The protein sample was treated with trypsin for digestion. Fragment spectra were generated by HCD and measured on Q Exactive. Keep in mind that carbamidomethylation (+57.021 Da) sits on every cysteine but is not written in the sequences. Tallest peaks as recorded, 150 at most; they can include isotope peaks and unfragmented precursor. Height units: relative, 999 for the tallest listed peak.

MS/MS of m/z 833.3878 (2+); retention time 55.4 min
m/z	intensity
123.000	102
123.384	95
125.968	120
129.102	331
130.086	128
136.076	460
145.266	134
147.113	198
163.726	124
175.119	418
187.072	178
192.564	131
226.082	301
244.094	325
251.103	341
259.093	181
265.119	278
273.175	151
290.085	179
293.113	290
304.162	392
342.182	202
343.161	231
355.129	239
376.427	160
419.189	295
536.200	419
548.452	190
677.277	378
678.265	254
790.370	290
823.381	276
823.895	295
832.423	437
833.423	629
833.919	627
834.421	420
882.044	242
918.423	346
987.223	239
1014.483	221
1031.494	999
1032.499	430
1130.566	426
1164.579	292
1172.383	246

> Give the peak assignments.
[(175.119, "y1 +R"), (304.162, "y2 +E"), (419.189, "y3 +D"), (677.277, "y5 +EE"), (790.370, "y6 +L"), (918.423, "y7 +Q"), (1031.494, "y8 +L"), (1130.566, "y9 +V"), (293.113, "b2 +YE"), (536.200, "b4 +NE"), (1014.483, "y8-NH3"), (265.119, "a2"), (226.082, "EN-H2O internal"), (244.094, "EN internal"), (259.093, "EE internal"), (343.161, "NEV internal"), (136.076, "immonium Y"), (1032.499, "y8 13C")]

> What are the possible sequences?
YENEVLQLEEDER - 0.99

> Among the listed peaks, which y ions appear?
y1, y2, y3, y5, y6, y7, y8 and y9.

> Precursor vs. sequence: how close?
Since the calculated m/z is 833.3838, the error works out to +4.9 ppm.

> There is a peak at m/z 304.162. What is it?
m/z 304.162, ion y2, the last 2 residues (ER), charge 1+.

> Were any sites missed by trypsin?
None.